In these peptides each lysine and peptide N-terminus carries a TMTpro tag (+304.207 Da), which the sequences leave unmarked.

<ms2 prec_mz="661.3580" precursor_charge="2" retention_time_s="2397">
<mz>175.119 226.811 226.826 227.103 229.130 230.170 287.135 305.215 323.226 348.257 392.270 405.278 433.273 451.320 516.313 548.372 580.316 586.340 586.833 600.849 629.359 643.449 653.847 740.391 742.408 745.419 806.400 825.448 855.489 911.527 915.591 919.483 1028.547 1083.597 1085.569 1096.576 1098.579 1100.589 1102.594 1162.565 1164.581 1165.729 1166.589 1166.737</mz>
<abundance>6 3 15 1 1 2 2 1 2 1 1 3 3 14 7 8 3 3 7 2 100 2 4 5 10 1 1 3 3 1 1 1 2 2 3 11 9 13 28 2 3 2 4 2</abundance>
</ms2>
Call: QM[Oxidation]PEIVER (confidence 85%)
Modified residues: oxidation on M2 | Share of listed intensity explained: 48% | Bonds covered: 5 of 7
Peaks accounted for:
* 175.119 = y1
* 287.135 = y2-NH3
* 305.215 = intact tag
* 405.278 = a1
* 433.273 = b1
* 516.313 = y4
* 629.359 = parent-CH4SO^2
* 742.408 = y6
* 806.400 = b4
* 825.448 = y7-CH4SO
* 855.489 = b5-CH4SO
* 919.483 = b5
* 1083.597 = b7-CH4SO

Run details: Protease: trypsin. The instrument in this experiment was Orbitrap Fusion Lumos.